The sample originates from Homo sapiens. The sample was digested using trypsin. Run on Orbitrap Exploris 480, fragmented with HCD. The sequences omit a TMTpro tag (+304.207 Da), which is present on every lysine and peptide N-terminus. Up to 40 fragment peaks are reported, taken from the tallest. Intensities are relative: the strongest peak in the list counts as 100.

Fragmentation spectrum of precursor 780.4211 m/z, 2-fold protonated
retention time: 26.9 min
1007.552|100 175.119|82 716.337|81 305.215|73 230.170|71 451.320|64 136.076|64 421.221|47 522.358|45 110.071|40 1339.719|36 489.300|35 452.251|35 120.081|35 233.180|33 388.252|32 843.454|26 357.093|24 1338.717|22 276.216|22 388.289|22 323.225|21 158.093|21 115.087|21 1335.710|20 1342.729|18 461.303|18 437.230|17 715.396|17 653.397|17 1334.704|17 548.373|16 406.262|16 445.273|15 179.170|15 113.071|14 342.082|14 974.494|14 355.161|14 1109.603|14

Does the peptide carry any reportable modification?
Yes, it carries oxidation on M1.

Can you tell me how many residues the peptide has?
Number of residues: 8.

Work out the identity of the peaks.
| m/z | ion |
|---|---|
| 451.32 | y1 |
| 522.36 | y2 |
| 653.40 | y3 |
| 1007.55 | y6 |
| 452.25 | b1 |
| 489.30 | b2-CH4SO |
| 715.40 | b4-CH4SO |
| 843.45 | b5-CH4SO |
| 974.49 | b6-CH4SO |
| 305.22 | whole tag |

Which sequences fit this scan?
  M[Oxidation]TPEQMAK - 99%

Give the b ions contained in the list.
b1.

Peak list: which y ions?
y1, y2, y3 and y6.

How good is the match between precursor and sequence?
We calculate m/z 780.4245, so the error is -4.3 ppm.